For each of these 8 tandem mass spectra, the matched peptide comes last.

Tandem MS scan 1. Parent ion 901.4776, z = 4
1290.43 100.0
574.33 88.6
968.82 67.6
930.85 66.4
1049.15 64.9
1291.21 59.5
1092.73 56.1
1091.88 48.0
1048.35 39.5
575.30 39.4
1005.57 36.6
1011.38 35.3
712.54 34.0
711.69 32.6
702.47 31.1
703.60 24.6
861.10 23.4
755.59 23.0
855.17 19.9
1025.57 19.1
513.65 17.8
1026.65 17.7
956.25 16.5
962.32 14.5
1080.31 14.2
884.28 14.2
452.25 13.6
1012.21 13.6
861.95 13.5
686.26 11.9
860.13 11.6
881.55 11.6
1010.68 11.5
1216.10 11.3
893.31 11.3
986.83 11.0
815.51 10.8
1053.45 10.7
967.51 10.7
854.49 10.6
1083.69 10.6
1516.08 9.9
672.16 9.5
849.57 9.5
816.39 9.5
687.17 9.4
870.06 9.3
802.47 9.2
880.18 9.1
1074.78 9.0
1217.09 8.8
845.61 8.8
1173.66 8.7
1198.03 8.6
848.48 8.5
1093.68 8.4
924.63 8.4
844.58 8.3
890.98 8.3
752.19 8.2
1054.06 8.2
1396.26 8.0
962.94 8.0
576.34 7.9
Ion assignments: 574.33 [y3+ +PTK[TMT6plex]], 702.47 [y4+ +Q], 815.51 [y5+ +L], 1025.57 [y7+ +PL], 711.69 [y12++], 1216.10 [y22++], 686.26 [b6+], 1173.66 [b11+], 1048.35 [b20++], 1091.88 [b21++ +S], 924.63 [b18-H2O++], 575.30 [y3+ 13C]
Proposed peptide: [TMT6plex]-GAAAADLLSSSPESQHGGTQSPGGGQPLLQPTK[TMT6plex]
Conf.: 90%
Also possible: n/a

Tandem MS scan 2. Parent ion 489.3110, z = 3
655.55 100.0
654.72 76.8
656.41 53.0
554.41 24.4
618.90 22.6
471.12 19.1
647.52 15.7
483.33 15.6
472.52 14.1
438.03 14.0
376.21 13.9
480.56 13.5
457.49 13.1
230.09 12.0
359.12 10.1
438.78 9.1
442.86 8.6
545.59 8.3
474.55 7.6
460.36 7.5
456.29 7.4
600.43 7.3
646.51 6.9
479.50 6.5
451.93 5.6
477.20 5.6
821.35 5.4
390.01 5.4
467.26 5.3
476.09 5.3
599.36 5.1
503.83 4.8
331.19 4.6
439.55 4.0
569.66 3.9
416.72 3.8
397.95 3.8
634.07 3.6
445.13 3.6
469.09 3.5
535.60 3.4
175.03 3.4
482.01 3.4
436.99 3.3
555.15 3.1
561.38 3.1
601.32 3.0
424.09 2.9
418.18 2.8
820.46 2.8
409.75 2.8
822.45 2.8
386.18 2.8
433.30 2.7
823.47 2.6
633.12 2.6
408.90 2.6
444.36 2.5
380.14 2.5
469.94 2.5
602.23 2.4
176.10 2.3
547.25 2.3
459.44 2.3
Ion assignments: 376.21 [y1+ +K[TMT6plex]], 503.83 [y5++], 554.41 [y6++ +T], 359.12 [b1+ +[TMT6plex]-E], 547.25 [b3+ +TS], 331.19 [a1+], 545.59 [b6++ or y6-H2O++], 483.33 [prec-H2O+++]
Proposed peptide: [TMT6plex]-ETSSVK[TMT6plex]K[TMT6plex]
Conf.: 90%
Also possible: n/a

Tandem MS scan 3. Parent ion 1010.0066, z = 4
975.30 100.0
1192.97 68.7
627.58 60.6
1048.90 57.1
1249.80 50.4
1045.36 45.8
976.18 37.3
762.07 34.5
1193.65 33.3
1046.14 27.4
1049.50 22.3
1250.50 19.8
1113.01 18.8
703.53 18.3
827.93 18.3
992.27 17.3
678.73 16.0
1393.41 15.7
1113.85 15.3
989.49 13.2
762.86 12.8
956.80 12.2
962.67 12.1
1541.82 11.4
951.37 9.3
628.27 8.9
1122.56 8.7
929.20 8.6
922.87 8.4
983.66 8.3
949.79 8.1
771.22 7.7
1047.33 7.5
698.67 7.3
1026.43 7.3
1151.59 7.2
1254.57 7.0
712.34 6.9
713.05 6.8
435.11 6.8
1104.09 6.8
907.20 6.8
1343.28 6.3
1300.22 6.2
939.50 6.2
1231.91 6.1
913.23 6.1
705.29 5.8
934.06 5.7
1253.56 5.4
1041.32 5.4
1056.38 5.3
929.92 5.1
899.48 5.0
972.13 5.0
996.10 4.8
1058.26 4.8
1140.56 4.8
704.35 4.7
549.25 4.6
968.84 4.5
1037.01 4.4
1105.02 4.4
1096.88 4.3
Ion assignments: 975.30 [y18++], 1048.90 [y19++ +F], 1113.01 [y20++ +Q], 1192.97 [y21++ +C[Carbamidomethyl]], 929.20 [y25+++], 705.29 [b4+], 939.50 [b6+ +YA], 1026.43 [b7+ +S], 1140.56 [b8+ +N], 1253.56 [b9+ +I], 627.58 [b9++], 628.27 [y6-NH3+], 1193.65 [y11-NH3+], 1122.56 [b8-H2O+]
Proposed peptide: [TMT6plex]-EM[Oxidation]AQYASNITSVLC[Carbamidomethyl]QFPSQQIANILDSHAATLNR
Conf.: 90%
Also possible: n/a

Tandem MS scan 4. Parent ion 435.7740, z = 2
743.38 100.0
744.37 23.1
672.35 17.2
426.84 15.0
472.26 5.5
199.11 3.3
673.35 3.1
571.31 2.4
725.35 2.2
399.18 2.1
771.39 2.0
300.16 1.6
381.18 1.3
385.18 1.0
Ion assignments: 472.26 [y4+], 571.31 [y5+ +V], 300.16 [b3+ +[Acetyl]-ASV], 399.18 [b4+ +V], 381.18 [b4-H2O+], 426.84 [prec-H2O++]
Proposed peptide: [Acetyl]-ASVVLALR
Conf.: 90%
Also possible: n/a

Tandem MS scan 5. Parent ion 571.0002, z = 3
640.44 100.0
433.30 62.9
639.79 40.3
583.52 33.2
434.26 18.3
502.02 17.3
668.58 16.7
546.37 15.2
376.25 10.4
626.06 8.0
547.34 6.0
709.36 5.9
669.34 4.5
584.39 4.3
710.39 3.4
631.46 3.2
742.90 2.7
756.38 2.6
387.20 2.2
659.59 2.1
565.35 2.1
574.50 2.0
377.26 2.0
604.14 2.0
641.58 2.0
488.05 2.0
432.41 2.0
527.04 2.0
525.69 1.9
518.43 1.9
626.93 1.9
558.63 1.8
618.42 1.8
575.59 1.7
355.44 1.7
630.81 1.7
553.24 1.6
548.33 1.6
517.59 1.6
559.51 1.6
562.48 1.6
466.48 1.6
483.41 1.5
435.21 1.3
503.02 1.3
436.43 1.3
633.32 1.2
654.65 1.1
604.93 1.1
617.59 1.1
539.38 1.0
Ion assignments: 376.25 [y1+ +K[TMT6plex]], 433.30 [y2+ +G], 546.37 [y3+ +L], 709.36 [y4+ +Y], 502.02 [b7++], 639.79 [b9++ +YL], 668.58 [b10++ +G], 583.52 [y8++ or b8++], 377.26 [y1+ 13C], 434.26 [y2+ 13C], 547.34 [y3+ 13C], 710.39 [y4+ 13C]
Proposed peptide: [TMT6plex]-VC[Carbamidomethyl]GTLLEYLGK[TMT6plex]
Conf.: 90%
Also possible: n/a

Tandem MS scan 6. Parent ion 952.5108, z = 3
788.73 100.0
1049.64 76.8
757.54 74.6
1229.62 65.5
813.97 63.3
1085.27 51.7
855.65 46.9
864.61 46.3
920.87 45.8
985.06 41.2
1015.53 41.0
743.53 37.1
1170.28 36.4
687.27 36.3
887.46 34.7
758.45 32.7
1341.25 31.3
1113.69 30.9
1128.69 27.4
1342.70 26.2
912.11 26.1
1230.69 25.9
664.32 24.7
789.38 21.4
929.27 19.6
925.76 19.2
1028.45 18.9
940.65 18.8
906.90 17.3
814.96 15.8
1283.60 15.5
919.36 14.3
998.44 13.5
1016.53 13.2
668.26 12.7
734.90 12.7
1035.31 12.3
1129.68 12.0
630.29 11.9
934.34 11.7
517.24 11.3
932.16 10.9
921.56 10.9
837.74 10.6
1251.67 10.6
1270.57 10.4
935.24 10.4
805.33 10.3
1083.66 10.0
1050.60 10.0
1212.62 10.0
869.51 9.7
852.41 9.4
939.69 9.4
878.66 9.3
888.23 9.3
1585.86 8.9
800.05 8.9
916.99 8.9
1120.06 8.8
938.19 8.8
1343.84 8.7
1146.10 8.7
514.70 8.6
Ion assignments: 517.24 [y4+], 630.29 [y5+ +I], 687.27 [y6+ +G], 758.45 [y7+ +A], 887.46 [y8+ +E], 1015.53 [y9+ +Q], 1128.69 [y10+ +L], 1229.62 [y11+ +T], 1342.70 [y12+ +I], 1585.86 [y14+ +GW], 743.53 [b4+], 1028.45 [b7+ +SVV], 1270.57 [b9+ +NQ], 664.32 [b10++ +G], 757.54 [b11++ +W], 813.97 [b12++ +I], 864.61 [b13++ +T], 920.87 [b14++ +L], 985.06 [b15++ +Q], 1049.64 [b16++ +E], 1085.27 [b17++ +A], 1113.69 [b18++ +G], 1170.28 [b19++ +I], 1283.60 [b21++ +NL], 1341.25 [b22++ +D], 1212.62 [y11-NH3+], 855.65 [b13-H2O++], 912.11 [b14-H2O++], 1016.53 [y9+ 13C], 1129.68 [y10+ 13C], 1230.69 [y11+ 13C], 1343.84 [y12+ 13C]
Proposed peptide: [TMT6plex]-RVEESVVNQGWITLQEAGINLDR
Conf.: 99%
Also possible: n/a

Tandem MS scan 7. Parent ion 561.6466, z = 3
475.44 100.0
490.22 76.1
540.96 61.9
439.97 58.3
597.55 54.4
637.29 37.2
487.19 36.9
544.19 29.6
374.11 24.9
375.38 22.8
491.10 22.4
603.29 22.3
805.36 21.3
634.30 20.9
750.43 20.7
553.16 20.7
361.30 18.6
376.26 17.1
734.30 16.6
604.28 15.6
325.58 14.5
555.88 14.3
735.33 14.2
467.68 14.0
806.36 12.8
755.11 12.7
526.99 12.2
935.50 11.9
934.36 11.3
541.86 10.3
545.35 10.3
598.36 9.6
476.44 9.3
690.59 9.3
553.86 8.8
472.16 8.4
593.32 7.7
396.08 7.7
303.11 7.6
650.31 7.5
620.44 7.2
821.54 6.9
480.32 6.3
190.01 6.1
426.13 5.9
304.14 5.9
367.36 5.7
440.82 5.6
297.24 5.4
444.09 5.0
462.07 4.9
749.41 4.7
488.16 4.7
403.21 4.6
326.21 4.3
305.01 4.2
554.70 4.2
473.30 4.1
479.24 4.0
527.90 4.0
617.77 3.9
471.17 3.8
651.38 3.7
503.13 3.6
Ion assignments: 490.22 [y3+ +WER], 603.29 [y4+ +L], 734.30 [y5+ +M], 805.36 [y6+ +A], 403.21 [y6++], 934.36 [y7+ +E], 467.68 [y7++], 367.36 [b1+ +[TMT6plex]-H], 480.32 [b2+ +L], 593.32 [b3+ +L], 297.24 [b3++], 749.41 [b5+ +GV], 375.38 [b5++], 439.97 [b6++ +E], 475.44 [b7++ +A], 540.96 [b8++ +M], 597.55 [b9++ +L], 690.59 [b10++ +W], 755.11 [b11++ +E], 472.16 [y3-H2O+], 555.88 [prec-H2O+++], 491.10 [y3+ 13C], 806.36 [y6+ 13C]
Proposed peptide: [TMT6plex]-HLLGVEAMLWER
Conf.: 99%
Also possible: n/a

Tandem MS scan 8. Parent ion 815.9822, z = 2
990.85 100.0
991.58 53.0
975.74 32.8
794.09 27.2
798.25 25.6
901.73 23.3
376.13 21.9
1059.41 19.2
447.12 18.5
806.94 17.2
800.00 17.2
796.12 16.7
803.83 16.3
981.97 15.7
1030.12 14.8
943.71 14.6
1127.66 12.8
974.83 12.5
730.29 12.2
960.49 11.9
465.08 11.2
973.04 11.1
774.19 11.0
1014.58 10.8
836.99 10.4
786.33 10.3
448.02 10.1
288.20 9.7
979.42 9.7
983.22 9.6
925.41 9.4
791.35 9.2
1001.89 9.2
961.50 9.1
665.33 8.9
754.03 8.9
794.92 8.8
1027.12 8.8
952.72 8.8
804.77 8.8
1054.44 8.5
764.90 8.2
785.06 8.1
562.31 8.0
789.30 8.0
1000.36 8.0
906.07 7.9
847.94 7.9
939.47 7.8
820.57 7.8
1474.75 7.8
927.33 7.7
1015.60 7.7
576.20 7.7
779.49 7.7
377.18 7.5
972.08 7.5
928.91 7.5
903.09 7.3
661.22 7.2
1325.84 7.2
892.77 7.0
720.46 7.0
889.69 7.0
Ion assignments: 288.20 [y2+ +IR], 730.29 [y6+], 960.49 [y8+ +TE], 1059.41 [y9+ +V], 901.73 [b6+], 1014.58 [b7+ +I], 1127.66 [b8+ +I], 1325.84 [b10-H2O+], 806.94 [prec-H2O++], 961.50 [y8+ 13C], 1015.60 [b7+ 13C]
Proposed peptide: [TMT6plex]-TQIVTEIISEIR
Conf.: 90%
Also possible: n/a

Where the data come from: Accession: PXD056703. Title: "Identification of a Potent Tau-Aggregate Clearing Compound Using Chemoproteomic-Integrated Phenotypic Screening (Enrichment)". Origin (species): Homo sapiens. Digestion: trypsin. The instrument in this experiment was Orbitrap Fusion Lumos; ions were fragmented by CID. Low-resolution MS/MS; allow 0.5 m/z on fragment masses.